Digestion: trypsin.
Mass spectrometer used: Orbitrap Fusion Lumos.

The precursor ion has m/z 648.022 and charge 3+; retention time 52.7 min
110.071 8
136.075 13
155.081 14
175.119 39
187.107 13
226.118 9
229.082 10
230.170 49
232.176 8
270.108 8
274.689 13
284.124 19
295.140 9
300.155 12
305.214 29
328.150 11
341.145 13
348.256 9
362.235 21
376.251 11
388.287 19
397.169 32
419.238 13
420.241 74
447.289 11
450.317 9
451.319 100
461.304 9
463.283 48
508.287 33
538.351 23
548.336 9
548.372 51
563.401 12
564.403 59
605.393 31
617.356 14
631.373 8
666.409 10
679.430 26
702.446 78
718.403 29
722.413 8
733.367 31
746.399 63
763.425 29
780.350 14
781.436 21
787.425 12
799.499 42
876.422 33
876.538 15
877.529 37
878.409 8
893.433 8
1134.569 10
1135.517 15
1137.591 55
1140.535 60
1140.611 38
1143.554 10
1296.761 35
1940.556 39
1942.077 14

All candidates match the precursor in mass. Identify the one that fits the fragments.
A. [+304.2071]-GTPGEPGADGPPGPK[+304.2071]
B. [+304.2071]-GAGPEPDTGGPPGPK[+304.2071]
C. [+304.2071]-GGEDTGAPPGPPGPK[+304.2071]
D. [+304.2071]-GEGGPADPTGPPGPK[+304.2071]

(A)
The matched b and y ions number 11 for A, 8 for B, 8 for C and 8 for D.

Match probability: 0.99
Peak identities:
| m/z | ion |
|---|---|
| 451.319 | y1 |
| 702.446 | y4 |
| 746.399 | b5 |
| 548.372 | y2 |
| 463.283 | b2 |
| 799.499 | y5 |
| 605.393 | y3 |
| 305.214 | cleaved tag |
| 718.403 | a5 |
| 362.235 | b1 |
| 284.124 | int. PGE |
| 617.356 | b4 |
| 341.145 | int. GEPG |
| 274.689 | y2^2+ |
| 1143.554 | b10 |
| 226.118 | int. PGA |
| 270.108 | int. DGP |